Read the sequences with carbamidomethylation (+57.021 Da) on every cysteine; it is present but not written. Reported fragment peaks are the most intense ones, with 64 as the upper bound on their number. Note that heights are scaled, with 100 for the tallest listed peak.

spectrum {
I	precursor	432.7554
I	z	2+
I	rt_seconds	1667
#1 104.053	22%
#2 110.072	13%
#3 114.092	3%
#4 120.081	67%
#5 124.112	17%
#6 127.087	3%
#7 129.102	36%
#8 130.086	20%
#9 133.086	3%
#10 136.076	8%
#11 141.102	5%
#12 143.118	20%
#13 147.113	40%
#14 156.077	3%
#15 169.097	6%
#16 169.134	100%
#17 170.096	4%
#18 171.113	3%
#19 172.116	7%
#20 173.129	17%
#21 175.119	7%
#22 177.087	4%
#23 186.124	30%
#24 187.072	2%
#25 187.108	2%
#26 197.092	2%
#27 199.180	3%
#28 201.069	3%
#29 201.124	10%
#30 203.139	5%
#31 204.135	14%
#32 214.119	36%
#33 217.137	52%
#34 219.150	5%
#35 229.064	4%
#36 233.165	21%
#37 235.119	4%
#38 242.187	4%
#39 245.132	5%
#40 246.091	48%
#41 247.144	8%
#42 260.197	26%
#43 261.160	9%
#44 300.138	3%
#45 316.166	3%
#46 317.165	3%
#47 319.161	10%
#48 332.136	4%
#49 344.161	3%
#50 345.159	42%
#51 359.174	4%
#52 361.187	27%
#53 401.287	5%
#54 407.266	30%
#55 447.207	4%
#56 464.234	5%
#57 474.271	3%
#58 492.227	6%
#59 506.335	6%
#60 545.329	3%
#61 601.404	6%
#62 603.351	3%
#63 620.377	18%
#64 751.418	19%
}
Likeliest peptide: LMNVFLK
Estimated probability: 50%
Runners-up: IMNVFLK (50%)
Precursor neutral mass: 863.496 Da
Peak identities for the leading candidate: 104.05 (M immonium), 120.08 (F immonium), 129.10 (y1-H2O), 130.09 (y1-NH3), 147.11 (y1), 217.14 (a2), 242.19 (y2-H2O), 245.13 (b2), 260.20 (y2), 345.16 (internal MNV), 359.17 (b3), 361.19 (internal NVF), 407.27 (y3), 474.27 (internal NVFL), 492.23 (internal MNVF), 506.34 (y4), 603.35 (y5-NH3), 620.38 (y5), 751.42 (y6)

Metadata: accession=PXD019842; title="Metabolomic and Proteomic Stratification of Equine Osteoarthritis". This one is from Equus caballus. The sample: material: synovial fluid; extract: ProteoMiner depleted. Digestion enzyme: trypsin. The experiment used Q Exactive as its mass spectrometer.